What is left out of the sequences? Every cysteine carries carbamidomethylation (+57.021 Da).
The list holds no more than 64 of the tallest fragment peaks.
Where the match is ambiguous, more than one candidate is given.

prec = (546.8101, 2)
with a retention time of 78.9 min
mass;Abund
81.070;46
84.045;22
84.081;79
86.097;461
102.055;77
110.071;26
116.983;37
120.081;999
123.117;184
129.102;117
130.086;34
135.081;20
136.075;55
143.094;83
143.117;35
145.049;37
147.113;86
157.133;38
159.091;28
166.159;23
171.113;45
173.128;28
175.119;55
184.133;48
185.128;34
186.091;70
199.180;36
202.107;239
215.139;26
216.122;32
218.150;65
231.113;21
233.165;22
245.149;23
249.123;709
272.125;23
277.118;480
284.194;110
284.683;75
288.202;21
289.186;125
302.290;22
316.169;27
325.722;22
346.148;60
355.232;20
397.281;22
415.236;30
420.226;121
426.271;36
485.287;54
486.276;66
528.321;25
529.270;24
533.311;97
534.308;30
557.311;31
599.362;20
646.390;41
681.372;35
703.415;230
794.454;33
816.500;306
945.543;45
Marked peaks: 84.045 = Imm-E-H2O; 84.081 = Imm-K-NH3; 86.097 = Imm-L/I; 102.055 = Imm-E; 120.081 = Imm-F; 129.102 = y1-H2O; 130.086 = y1-NH3; 143.117 = internal-LG-CO; 147.113 = y1; 171.113 = internal-LG; 218.150 = y2; 249.123 = a2; 277.118 = b2; 289.186 = y3; 316.169 = internal-LMA; 397.281 = internal-LGLL; 415.236 = internal-GLLM; 420.226 = y4; 533.311 = y5; 646.390 = y6; 703.415 = y7; 816.500 = y8; 945.543 = y9
Interpretation: FELGLLMAAK [very strong, 99%]
Modifications: none
Monoisotopic mass: 1091.6049 Da
Matched intensity: 69%
Backbone bonds with an ion: 9 of 9
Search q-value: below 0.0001
Observed mass: 1091.606 Da
Stretches of unproven order: none

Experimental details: Organism(s): Ectocarpus siliculosus. Sample conditions: strain: Ec32; material: histones from isolated nuclei; extract: acid-extracted histones, SDS-PAGE gel band, protease digest. The enzyme used for digestion was trypsin. The instrument in this experiment was Q Exactive HF-X; ions were fragmented by HCD.